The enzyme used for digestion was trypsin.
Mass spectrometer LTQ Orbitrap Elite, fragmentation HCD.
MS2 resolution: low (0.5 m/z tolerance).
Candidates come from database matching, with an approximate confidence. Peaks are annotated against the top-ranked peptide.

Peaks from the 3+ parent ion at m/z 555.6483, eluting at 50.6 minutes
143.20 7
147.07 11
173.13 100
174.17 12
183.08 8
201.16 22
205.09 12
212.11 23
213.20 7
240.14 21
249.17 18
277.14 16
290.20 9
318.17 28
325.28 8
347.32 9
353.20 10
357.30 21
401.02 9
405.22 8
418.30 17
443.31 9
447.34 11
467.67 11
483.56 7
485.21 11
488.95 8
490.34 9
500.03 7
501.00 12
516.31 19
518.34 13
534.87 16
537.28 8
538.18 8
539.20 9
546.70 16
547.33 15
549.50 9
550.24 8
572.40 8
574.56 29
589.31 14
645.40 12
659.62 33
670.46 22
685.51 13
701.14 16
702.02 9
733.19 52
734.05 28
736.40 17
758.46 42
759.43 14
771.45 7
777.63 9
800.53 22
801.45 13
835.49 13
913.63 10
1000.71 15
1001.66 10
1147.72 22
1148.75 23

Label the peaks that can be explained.
147.07  y1
357.30  y3
572.40  y5
685.51  y6
800.53  y7
401.02  y7 2+
913.63  y8
1000.71  y9
501.00  y9 2+
1147.72  y10
574.56  y10 2+
659.62  y12 2+
733.19  y13 2+
201.16  b2
405.22  b4
518.34  b5
547.33  b10 2+
183.08  b2-H2O
173.13  a2
490.34  a5
801.45  y7 isotope
1001.66  y9 isotope

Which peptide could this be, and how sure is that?
SIM[Oxidation]GIFSLDLSKPIK
Confidence: confident

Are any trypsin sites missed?
Missed sites: 0.